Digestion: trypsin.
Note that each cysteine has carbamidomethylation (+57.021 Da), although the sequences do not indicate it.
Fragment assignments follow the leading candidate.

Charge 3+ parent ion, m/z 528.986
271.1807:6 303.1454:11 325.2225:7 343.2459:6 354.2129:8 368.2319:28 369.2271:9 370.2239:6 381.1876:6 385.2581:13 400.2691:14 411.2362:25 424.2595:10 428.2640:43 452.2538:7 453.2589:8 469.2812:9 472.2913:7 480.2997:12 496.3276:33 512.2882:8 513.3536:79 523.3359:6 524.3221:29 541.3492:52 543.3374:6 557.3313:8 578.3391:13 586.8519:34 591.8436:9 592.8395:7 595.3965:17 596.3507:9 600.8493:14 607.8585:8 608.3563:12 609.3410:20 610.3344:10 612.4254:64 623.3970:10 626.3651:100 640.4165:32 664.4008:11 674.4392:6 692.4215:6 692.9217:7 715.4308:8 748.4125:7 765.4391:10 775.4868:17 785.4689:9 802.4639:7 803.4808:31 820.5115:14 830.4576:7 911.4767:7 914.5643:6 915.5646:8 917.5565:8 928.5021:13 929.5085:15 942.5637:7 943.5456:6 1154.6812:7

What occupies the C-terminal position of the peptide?
It is arginine (R).

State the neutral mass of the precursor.
In daltons, 1583.936, from (m/z − 1.00728) × 3.

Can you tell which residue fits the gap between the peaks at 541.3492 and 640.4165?
The step is 99.0673; valine (V) has residue mass 99.0684 and matches it.

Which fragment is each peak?
y6	626.3651
a5	513.3536
a6	612.4254
b5	541.3492
b4	428.2640
b6	640.4165
b7	803.4808
b5-NH3	524.3221
y3-NH3	368.2319
b4-NH3	411.2362
y6-NH3	609.3410
a7	775.4868
y8-NH3+i	929.5085
a4	400.2691
b11^2	600.8493
y3	385.2581
y8-NH3	928.5021
b8^2	480.2997
y6-H2O	608.3563
y12^2	664.4008
b6-NH3	623.3970
y7-NH3	765.4391
b7-H2O	785.4689
b11-H2O^2	591.8436
y11^2	607.8585
y5-NH3	512.2882
b10^2	557.3313
b3-NH3	354.2129
internal PGSPL	452.2538
y4	472.2913
b8-NH3	942.5637
a3	343.2459
b5^2	271.1807
b5-H2O	523.3359

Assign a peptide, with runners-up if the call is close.
RTIGLVYRPGSPLR (99%)

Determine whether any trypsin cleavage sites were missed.
1, located after R1.

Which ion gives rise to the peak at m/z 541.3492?
The annotation at m/z 541.3492 is b5, which stands for the first 5 residues (RTIGL), charge 1+.

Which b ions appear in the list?
b4, b5, b6, b7, b8, b10 and b11.